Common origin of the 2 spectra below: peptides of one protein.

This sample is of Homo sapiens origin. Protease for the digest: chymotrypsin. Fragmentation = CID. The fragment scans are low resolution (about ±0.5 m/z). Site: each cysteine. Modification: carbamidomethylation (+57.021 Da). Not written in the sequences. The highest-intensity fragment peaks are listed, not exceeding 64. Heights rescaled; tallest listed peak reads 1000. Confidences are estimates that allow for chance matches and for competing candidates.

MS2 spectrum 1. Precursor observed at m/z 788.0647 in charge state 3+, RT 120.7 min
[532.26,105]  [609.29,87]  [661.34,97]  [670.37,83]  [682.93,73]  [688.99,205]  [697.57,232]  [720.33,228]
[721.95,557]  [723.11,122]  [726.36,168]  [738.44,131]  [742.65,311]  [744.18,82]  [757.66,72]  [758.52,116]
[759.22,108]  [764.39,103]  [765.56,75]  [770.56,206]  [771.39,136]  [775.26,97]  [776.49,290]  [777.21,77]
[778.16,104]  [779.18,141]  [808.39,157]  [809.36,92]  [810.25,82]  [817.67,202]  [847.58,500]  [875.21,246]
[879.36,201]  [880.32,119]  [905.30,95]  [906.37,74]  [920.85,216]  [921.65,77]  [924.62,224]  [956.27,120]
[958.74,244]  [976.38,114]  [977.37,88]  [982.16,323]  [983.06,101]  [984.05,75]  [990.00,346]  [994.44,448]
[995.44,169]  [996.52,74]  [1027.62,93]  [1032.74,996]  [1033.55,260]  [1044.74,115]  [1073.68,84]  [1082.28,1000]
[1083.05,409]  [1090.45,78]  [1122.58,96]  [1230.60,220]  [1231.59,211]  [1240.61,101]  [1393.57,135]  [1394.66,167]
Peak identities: 532.26 y4; 661.34 y5; 688.99 y19^3+; 720.33 b21^3+; 721.95 y20^3+; 742.65 b15^2+; 778.16 b16^2+; 808.39 y6; 809.36 y6 iso1; 817.67 y15^2+; 875.21 y16^2+; 879.36 y7; 880.32 y7 iso1; 924.62 y17^2+; 976.38 y8-18; 977.37 y8-18 iso1; 982.16 y18^2+; 994.44 y8; 995.44 y8 iso1; 1027.62 b10; 1032.74 y19^2+; 1082.28 y20^2+; 1122.58 y9; 1240.61 b13
Peptide candidates:
  AQVTDVDKAVAAAKDAFENGRW (99%)

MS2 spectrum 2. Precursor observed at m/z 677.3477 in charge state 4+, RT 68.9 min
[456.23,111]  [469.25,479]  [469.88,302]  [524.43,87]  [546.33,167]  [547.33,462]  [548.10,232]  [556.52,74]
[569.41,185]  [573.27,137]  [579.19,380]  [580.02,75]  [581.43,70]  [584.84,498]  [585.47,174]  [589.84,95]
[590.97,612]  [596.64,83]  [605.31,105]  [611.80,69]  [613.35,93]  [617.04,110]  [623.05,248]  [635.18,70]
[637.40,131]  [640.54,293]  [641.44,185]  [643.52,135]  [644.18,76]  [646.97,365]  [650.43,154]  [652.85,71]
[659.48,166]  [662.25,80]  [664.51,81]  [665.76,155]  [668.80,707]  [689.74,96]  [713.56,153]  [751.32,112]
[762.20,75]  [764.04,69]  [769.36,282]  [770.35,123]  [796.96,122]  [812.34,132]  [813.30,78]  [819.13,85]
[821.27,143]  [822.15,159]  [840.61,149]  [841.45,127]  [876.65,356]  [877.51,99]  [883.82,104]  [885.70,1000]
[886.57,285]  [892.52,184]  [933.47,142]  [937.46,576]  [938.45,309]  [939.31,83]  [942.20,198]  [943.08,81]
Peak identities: 456.23 y3; 469.25 y8^2+; 556.52 b5; 569.41 y4; 590.97 b15^3+ or y10^2+; 640.54 y5; 646.97 b17^3+; 764.04 b13^2+; 769.36 y6; 770.35 y6 iso1; 840.61 y7; 876.65 b15-18^2+; 885.70 b15^2+; 937.46 y8; 938.45 y8 iso1
Peptide candidates:
  EGIQKKETAKINWDQPAEAIHNW (99%)

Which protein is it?
Cytosolic 10-formyltetrahydrofolate dehydrogenase (ALDH1L1, O75891).

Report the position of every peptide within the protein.
EGIQKKETAKINWDQPAEAIHNW (201-223), AQVTDVDKAVAAAKDAFENGRW (456-477).

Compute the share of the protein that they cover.
Covered: 45 of 902 residues = 5%.